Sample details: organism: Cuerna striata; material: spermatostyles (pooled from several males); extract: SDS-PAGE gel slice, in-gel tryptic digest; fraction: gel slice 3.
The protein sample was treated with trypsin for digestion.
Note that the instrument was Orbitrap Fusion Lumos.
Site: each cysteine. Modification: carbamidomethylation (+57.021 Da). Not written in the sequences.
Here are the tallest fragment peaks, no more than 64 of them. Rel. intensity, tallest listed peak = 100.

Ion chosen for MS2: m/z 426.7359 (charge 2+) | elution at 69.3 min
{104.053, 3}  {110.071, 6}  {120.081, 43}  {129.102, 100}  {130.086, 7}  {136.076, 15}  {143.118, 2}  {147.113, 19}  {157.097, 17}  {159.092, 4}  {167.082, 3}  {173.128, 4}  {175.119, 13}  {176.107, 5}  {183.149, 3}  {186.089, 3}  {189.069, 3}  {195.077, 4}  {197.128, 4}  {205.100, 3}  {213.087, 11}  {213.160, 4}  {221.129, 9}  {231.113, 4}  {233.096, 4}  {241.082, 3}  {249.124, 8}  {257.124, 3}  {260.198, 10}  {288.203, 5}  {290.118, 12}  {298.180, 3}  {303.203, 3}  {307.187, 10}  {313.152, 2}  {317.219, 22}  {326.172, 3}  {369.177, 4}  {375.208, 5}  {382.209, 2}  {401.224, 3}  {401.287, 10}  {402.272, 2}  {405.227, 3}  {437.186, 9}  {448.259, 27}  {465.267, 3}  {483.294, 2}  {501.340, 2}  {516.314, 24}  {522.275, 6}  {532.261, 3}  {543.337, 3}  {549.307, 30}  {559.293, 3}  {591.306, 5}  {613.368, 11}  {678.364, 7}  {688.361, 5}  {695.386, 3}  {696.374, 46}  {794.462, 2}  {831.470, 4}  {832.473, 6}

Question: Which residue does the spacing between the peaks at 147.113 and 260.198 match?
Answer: The peaks are 113.085 apart, matching leucine or isoleucine (L/I) with residue mass 113.084.

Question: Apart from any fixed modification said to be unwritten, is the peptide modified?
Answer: No, none to report.

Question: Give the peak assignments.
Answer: 104.05 is imm. M, 120.08 is imm. F, 129.10 is a2, 130.09 is y1-NH3, 147.11 is y1, 157.10 is b2, 189.07 is int. MG, 205.10 is int. TM-CO, 221.13 is int. FT-CO, 231.11 is int. FT-H2O, 233.10 is int. TM, 249.12 is int. FT, 260.20 is y2, 290.12 is int. TMG, 317.22 is y3, 437.19 is int. FTMG, 448.26 is y4, 549.31 is y5, 678.36 is y6-H2O, 696.37 is y6

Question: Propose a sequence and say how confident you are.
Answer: GVFTMGLK (99%)

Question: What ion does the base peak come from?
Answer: Ion a2 is the peak at m/z 129.102: the first 2 residues (GV), charge 1+, minus CO.

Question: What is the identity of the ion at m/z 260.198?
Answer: For m/z 260.198, the assignment is y2: the last 2 residues (LK), charge 1+.